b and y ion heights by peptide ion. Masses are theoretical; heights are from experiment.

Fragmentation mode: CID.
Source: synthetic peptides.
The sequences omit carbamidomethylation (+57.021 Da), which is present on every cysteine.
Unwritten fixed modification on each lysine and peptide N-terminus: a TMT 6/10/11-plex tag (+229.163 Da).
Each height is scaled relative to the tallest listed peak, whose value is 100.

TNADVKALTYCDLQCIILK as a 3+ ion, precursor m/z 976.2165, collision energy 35
331.218 3 b1+
376.276 36 y1+
438.283 1 y5++
445.261 6 b2+
489.360 37 y2+
516.298 4 b3+
544.329 21 b6++
579.848 20 b7++
602.444 41 y3+
616.368 3 y8++
631.325 58 b4+
636.390 20 b8++
686.914 36 b9++
696.383 1 y9++
715.528 26 y4+
730.393 9 b5+
768.445 22 b10++
777.915 7 y10++
828.439 3 y11++
848.461 16 b11++
875.559 45 y5+
884.981 8 y12++
905.974 100 b12++
920.499 13 y13++
962.516 40 b13++
1003.617 21 y6+
1026.545 91 b14++
1087.651 6 b6+
1099.128 10 y14++
1106.561 22 b15++
1116.701 34 y7+
1148.662 96 y15++
1158.688 7 b7+
1163.103 52 b16++
1206.176 10 y16++
1219.645 69 b17++
1231.728 15 y8+
1241.694 5 y17++
1271.772 9 b8+
1276.187 46 b18++
1298.716 12 y18++
1372.820 3 b9+
1391.759 16 y9+
1535.883 3 b10+
1554.822 12 y10+
1655.870 13 y11+
1695.914 1 b11+
1768.954 4 y12+
1810.941 6 b12+
1839.991 5 y13+

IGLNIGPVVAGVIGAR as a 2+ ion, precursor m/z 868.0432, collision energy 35
303.178 2 y3+
343.254 15 b1+
400.276 18 b2+
416.262 4 y4+
513.360 19 b3+
515.330 1 y5+
572.352 6 y6+
627.403 63 b4+
643.389 13 y7+
696.920 2 y15++
740.487 51 b5+
742.457 8 y8+
797.508 31 b6+
841.525 1 y9+
938.578 34 y10+
993.629 12 b8+
995.600 100 y11+
1092.698 12 b9+
1108.684 29 y12+
1163.735 9 b10+
1220.756 7 b11+
1222.727 39 y13+
1319.825 9 b12+
1335.811 9 y14+
1392.832 48 y15+
1432.909 6 b13+
1489.930 3 b14+
1560.968 8 b15+

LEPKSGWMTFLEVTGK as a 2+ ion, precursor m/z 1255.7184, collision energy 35
376.276 2 y1+
433.297 8 y2+
472.297 12 b2+
534.345 12 y3+
633.413 10 y4+
694.394 1 b8++
744.918 4 b9++
762.456 8 y5+
818.452 2 b10++
875.540 11 y6+
926.608 9 b4+
939.515 16 b12++
971.547 1 y13++
989.050 6 b13++
1013.640 3 b5+
1020.074 100 y14++
1022.608 9 y7+
1039.573 5 b14++
1068.084 2 b15++
1070.661 3 b6+
1084.595 16 y15++
1123.656 12 y8+
1387.781 8 b8+
1440.776 4 y10+
1488.828 4 b9+
1497.797 9 y11+
1584.829 14 y12+
1635.897 6 b10+
1748.981 7 b11+
1878.024 12 b12+
1977.092 8 b13+

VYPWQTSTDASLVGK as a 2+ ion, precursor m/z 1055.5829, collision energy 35
329.239 18 b1+
376.276 6 y1+
433.297 36 y2+
492.302 57 b2+
532.366 17 y3+
589.355 3 b3+
645.450 10 y4+
732.482 15 y5+
775.434 13 b4+
803.519 72 y6+
809.936 6 y13++
891.467 32 y14++
903.493 21 b5+
918.546 12 y7+
1004.540 13 b6+
1019.593 13 y8+
1091.572 5 b7+
1106.625 24 y9+
1192.620 4 b8+
1207.673 33 y10+
1307.647 57 b9+
1335.732 13 y11+
1378.684 8 b10+
1465.716 7 b11+
1521.811 8 y12+
1578.800 9 b12+
1618.864 100 y13+
1677.869 21 b13+
1734.890 4 b14+
1781.927 30 y14+

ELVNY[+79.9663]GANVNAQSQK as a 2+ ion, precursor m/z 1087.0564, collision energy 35
359.213 40 b1+
376.276 35 y1+
472.297 53 b2+
504.334 24 y2+
559.312 3 y8++
571.365 75 b3+
591.366 47 y3+
623.341 2 y10++
685.408 35 b4+
719.425 30 y4+
744.856 4 y11++
790.462 43 y5+
801.877 5 y12++
851.412 2 y13++
904.505 100 y6+
907.954 6 y14++
928.438 47 b5+
985.459 25 b6+
1003.573 43 y7+
1056.496 62 b7+
1117.616 51 y8+
1170.539 42 b8+
1188.653 19 y9+
1245.675 65 y10+
1269.608 55 b9+
1383.651 34 b10+
1454.688 27 b11+
1488.705 27 y11+
1582.746 29 b12+
1602.747 59 y12+
1669.778 1 b13+
1701.816 28 y13+
1797.837 17 b14+
1814.900 20 y14+

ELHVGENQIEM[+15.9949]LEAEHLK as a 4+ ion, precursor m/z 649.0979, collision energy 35
305.182 34 b3++
313.713 22 y3++
354.716 16 b4++
359.213 12 b1+
376.276 47 y1+
378.234 3 y4++
383.226 16 b5++
413.753 19 y5++
447.748 31 b6++
472.297 19 b2+
478.274 6 y6++
489.360 41 y2+
504.769 31 b7++
534.816 12 y7++
567.301 6 y12+++
568.799 84 b8++
608.334 16 y8++
609.356 72 b3+
610.315 22 y13+++
625.341 44 b9++
626.419 31 y3+
629.322 100 y14+++
662.345 19 y15+++
672.855 53 y9++
689.862 19 b10++
702.344 31 b16+++
708.424 9 b4+
729.397 59 y10++
740.039 16 b17+++
745.726 16 y17+++
755.461 9 y4+
763.380 22 b11++
765.446 3 b5+
793.427 16 y11++
819.922 6 b12++
826.498 6 y5+
850.448 25 y12++
884.443 19 b13++
894.488 12 b6+
914.969 9 y13++
919.961 9 b14++
943.480 34 y14++
955.541 3 y6+
984.483 16 b15++
993.014 6 y15++

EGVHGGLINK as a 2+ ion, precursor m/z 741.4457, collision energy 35
359.213 22 b1+
376.276 25 y1+
383.706 2 b6++
416.234 34 b2+
440.248 4 b7++
484.298 13 y7++
490.319 44 y2+
496.790 2 b8++
515.303 67 b3+
533.832 2 y8++
553.811 3 b9++
562.343 10 y9++
603.403 26 y3+
652.362 50 b4+
709.383 65 b5+
716.487 10 y4+
766.405 8 b6+
773.508 31 y5+
830.530 92 y6+
879.489 30 b7+
967.589 100 y7+
992.573 28 b8+
1066.657 8 y8+
1106.616 24 b9+
1123.678 40 y9+

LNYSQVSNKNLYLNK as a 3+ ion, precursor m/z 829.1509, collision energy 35
343.254 30 b1+
376.276 20 y1+
457.297 10 b2+
490.319 40 y2+
603.403 40 y3+
620.361 20 b3+
675.929 20 y7++
707.393 10 b4+
732.951 50 y8++
746.930 50 b9++
766.466 60 y4+
776.467 30 y9++
803.951 50 b10++
835.451 10 b5+
860.493 40 b11++
879.550 30 y5+
890.030 10 y11++
933.546 50 y12++
934.520 40 b6+
942.025 100 b12++
993.593 20 y6+
998.567 50 b13++
1015.078 40 y13++
1055.589 20 b14++
1072.099 80 y14++
1135.594 10 b8+

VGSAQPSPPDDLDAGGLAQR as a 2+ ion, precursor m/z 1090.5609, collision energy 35
329.239 3 b1+
386.260 3 b2+
473.292 8 b3+
544.329 13 b4+
601.342 2 y6+
662.828 3 y13++
672.388 97 b5+
754.871 1 y15++
769.441 3 b6+
787.406 5 y8+
856.473 26 b7+
900.490 38 y9+
1015.517 35 y10+
1050.578 3 b9+
1130.544 3 y11+
1165.605 26 b10+
1227.596 4 y12+
1280.632 32 b11+
1324.649 31 y13+
1393.716 4 b12+
1411.681 5 y14+
1508.743 100 b13+
1579.780 4 b14+
1636.792 2 y16+
1693.823 1 b16+
1707.830 4 y17+
1794.862 2 y18+
1806.907 2 b17+
1851.883 7 y19+

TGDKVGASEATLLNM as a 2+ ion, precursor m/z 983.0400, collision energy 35
503.266 1 b3+
544.329 5 b7++
587.845 5 b8++
652.367 13 b9++
687.885 36 b10++
738.409 68 b11++
789.424 4 y13++
794.951 67 b12++
851.493 70 b13++
860.524 28 b4+
878.429 3 y8+
908.514 100 b14++
959.593 7 b5+
1016.614 3 b6+
1087.651 7 b7+
1105.556 3 y11+
1174.683 3 b8+
1303.726 5 b9+
1374.763 7 b10+
1475.811 3 b11+
1588.895 3 b12+
1701.979 1 b13+

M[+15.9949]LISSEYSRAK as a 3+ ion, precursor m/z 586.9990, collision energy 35
302.211 4 y3++
345.727 3 y4++
376.276 19 y1+
377.206 7 b1+
427.258 100 y5++
447.313 24 y2+
490.290 5 b2+
491.780 5 y6++
535.296 4 y7++
578.812 5 y8++
603.374 7 b3+
635.354 16 y9++
656.842 6 b9++
690.406 4 b4+
691.896 18 y10++
692.361 23 b10++
777.438 2 b5+
853.509 1 y5+
906.480 18 b6+
1069.584 2 y7+
1156.616 1 y8+